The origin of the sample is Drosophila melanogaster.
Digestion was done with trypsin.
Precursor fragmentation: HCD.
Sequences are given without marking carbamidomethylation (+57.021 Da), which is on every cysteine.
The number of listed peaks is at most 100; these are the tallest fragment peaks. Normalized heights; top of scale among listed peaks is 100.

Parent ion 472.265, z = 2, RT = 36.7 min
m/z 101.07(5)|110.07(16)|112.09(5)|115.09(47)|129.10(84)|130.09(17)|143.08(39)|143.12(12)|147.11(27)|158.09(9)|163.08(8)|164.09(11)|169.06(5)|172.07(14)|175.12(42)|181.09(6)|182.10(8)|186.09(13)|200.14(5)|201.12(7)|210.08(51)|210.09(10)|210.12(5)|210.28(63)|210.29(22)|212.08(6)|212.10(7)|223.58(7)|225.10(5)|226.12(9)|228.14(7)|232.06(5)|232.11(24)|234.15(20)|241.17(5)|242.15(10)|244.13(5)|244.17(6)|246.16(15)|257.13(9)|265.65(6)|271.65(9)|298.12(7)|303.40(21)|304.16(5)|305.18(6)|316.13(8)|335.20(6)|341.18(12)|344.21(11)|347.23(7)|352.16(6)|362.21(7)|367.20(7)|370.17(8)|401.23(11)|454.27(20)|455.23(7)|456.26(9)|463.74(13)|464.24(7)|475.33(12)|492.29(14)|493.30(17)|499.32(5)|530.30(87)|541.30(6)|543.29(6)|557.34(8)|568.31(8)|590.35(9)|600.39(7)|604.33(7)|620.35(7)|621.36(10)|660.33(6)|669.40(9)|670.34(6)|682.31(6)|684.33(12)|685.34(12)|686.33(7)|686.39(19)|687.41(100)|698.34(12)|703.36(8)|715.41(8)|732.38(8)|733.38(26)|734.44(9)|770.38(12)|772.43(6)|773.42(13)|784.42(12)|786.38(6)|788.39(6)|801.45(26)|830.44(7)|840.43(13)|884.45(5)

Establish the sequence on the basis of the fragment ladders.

The precursor ion (m/z 472.265, charge 2+) has a neutral mass of 942.515 Da.

y series, C-terminal residue first, counted from water plus a proton (19.018):
y1 147.11: +128.09 = K
y2 234.15: +87.04 = S
y3 347.23: +113.08 = L/I
y4 475.33: +128.10 = K
y5 590.35: +115.02 = D
y6 687.41: +97.06 = P
y7 801.45: +114.04 = N
Delta (MH+ - last y): 142.07 = tentatively A + A

b series, read from the N-terminus, starting from a proton (1.007):
b2 143.08: +142.07 = tentatively A + A
b3 257.13: +114.05 = N

That gives [gap 142.07]NPDKLSK; these steps do not settle the rest. Mass does not tell L from I, so L stands for either.

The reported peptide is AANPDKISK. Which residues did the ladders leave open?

142.07 = AA (calculated 142.074)
Calculated mass 942.513 Da; observed 942.515 Da.

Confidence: 0.99
Matched peaks:
115.09 → a2
129.10 → y1-H2O
130.09 → y1-NH3
143.08 → b2
147.11 → y1
234.15 → y2
257.13 → b3
335.20 → y6-H2O²⁺
341.18 → PDK internal
344.21 → y6²⁺
347.23 → y3
401.23 → y7²⁺
454.27 → PDKI internal
475.33 → y4
541.30 → PDKIS internal
590.35 → y5
669.40 → y6-H2O
687.41 → y6
784.42 → y7-NH3
801.45 → y7